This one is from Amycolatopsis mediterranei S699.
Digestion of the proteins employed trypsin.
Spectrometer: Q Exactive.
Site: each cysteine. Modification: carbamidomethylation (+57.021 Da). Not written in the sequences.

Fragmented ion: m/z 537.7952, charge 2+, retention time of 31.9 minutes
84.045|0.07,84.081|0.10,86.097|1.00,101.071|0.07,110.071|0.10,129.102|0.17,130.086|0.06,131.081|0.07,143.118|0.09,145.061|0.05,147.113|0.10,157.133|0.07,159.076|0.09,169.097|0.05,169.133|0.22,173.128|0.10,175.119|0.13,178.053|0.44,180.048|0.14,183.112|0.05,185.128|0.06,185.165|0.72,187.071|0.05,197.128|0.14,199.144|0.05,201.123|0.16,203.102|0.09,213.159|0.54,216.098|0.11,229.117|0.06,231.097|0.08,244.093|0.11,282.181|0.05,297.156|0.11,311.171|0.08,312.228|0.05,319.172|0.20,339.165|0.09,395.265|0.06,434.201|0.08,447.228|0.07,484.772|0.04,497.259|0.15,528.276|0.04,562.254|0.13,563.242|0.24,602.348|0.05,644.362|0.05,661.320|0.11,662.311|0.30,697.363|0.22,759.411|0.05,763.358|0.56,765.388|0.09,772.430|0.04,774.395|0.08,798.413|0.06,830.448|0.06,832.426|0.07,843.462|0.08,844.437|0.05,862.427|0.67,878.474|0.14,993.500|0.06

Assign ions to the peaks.
84.045 is E-H2O immonium, 86.097 is L/I immonium, 145.061 is internal SG, 173.128 is internal VT-CO, 175.119 is y1, 183.112 is internal VT-H2O, 185.165 is a2, 199.144 is internal VV, 201.123 is internal VT, 213.159 is b2, 229.117 is internal VE, 312.228 is b3, 319.172 is y3, 395.265 is b4-H2O, 434.201 is y4, 563.242 is y5, 662.311 is y6, 763.358 is y7, 862.427 is y8

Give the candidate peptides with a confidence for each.
LVVTVEDSGR - near certain, 99%